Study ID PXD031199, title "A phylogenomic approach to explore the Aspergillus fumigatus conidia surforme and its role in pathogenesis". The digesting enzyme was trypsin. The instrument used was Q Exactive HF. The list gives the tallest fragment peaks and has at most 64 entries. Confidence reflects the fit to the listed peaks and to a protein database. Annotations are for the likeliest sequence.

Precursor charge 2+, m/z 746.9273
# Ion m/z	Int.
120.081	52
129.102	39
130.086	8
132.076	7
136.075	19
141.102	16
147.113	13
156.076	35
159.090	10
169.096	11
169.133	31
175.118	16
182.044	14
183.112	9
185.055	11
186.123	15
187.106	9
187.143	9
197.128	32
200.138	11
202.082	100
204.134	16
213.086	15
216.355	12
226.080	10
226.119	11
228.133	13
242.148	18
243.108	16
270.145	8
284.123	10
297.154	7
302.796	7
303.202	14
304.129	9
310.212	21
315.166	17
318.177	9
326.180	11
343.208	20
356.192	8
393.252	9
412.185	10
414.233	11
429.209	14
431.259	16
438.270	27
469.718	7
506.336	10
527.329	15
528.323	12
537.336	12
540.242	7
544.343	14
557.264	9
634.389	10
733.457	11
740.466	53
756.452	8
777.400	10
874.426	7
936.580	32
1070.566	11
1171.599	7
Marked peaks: {"y1": 147.113, "y2": 204.134, "y3": 303.202, "y4": 431.259, "y5": 544.343, "y7": 740.466, "y9": 936.580, "b2": 202.082, "b3": 315.166, "b4": 429.209, "b5": 557.264, "y1-H2O": 129.102, "y1-NH3": 130.086, "y2-H2O": 186.123, "y2-NH3": 187.106, "y4-NH3": 414.233, "b2-NH3": 185.055, "b3-H2O": 297.154, "b4-NH3": 412.185, "b5-NH3": 540.242, "internal PVI": 310.212, "internal INQ": 356.192, "internal PVIQ": 438.270, "internal PVPVI": 506.336, "internal PVIQV": 537.336, "internal PVPVIQ": 634.389}
Leading candidate: SNINQPVPVIQVGK
Reliability: firm
Chemical formula: C66H113N19O20; Precursor mass error: -0.6 ppm; Cleavages seen: 10 of 13; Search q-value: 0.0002; Measured neutral mass: 1491.840 Da; Cleavage: one end was not made by the enzyme